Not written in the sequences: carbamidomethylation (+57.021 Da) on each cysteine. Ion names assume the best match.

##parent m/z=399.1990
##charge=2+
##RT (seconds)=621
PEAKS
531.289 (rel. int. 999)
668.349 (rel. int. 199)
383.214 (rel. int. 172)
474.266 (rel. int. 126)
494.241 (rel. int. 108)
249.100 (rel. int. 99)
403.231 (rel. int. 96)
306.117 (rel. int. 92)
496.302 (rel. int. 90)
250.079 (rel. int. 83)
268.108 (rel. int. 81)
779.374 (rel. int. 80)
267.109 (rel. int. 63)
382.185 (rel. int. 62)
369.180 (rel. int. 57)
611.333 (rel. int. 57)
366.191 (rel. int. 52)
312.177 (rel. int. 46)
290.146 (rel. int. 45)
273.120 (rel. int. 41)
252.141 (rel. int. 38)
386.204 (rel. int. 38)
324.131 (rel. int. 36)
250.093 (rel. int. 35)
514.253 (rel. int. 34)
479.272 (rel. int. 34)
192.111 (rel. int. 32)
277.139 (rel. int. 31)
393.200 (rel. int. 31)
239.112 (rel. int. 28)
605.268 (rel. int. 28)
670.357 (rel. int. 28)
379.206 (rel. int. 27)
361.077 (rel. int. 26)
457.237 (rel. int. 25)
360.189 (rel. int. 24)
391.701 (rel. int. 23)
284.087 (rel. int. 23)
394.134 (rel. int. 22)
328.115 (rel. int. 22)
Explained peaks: [(290.146, "y2 +DR"), (403.231, "y3 +L"), (474.266, "y4 +A"), (531.289, "y5 +G"), (668.349, "y6 +H"), (267.109, "b2 +EH"), (324.131, "b3 +G"), (273.120, "y2-NH3"), (386.204, "y3-NH3"), (457.237, "y4-NH3"), (249.100, "b2-H2O"), (306.117, "b3-H2O"), (605.268, "b6-H2O"), (239.112, "a2")]
What it could be:
  EHGALDR, probability 99%
PTMs: none; Molecular formula: C32H52N12O12; Theoretical neutral mass: 796.3828 Da; Mass error: +0.9 ppm; Bonds covered: 5 of 6; From protein: TonB-dependent receptor (CCNA_01859, A0A0H3C8C8); Measured neutral mass: 796.383 Da; Order taken from the database: D6-R7

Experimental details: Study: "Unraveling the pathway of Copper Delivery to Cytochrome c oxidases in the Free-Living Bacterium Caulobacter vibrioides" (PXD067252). Taxonomy: Caulobacter vibrioides NA1000. Recorded for this sample: strain: NA1000; material: whole cells. The digest was prepared with trypsin. Instrument used: timsTOF Pro.